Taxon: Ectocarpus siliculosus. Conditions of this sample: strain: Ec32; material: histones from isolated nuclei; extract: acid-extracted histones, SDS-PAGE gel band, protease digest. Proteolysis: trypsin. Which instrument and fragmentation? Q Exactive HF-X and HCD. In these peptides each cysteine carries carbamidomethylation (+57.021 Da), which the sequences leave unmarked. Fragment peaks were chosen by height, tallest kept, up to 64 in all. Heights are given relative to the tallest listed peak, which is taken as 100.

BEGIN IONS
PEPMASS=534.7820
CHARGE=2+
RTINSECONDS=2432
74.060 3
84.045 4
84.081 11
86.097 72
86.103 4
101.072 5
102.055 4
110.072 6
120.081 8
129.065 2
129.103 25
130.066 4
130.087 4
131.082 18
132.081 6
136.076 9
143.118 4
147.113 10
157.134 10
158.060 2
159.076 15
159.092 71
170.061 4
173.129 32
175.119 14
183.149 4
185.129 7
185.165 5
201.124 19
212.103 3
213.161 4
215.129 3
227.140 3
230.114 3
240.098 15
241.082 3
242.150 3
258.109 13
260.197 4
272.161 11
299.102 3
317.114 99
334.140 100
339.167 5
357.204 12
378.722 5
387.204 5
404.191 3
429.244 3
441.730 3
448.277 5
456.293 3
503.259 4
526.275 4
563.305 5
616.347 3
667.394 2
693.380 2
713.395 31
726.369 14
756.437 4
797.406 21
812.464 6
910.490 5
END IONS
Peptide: SAIAYDTSIK - 0.99
Formula: C47H77N11O17
Calculated monoisotopic mass: 1067.5499 Da
Precursor mass error: -0.4 ppm
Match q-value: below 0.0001
From protein: ATP synthase subunit gamma, mitochondrial (Esi_0063_0125, D7G5C6)
Location: 193-202
Taxon: Ectocarpus siliculosus
Interpreted peaks:
74.06,imm(T)
84.08,imm(K-NH3)
86.10,imm(L/I)
129.10,y1-H2O
130.09,y1-NH3
131.08,a2
136.08,imm(Y)
147.11,y1
159.08,b2
260.20,y2
272.16,b3
448.28,y4
526.28,parent-NH3^2
563.31,y5
726.37,y6
797.41,y7
910.49,y8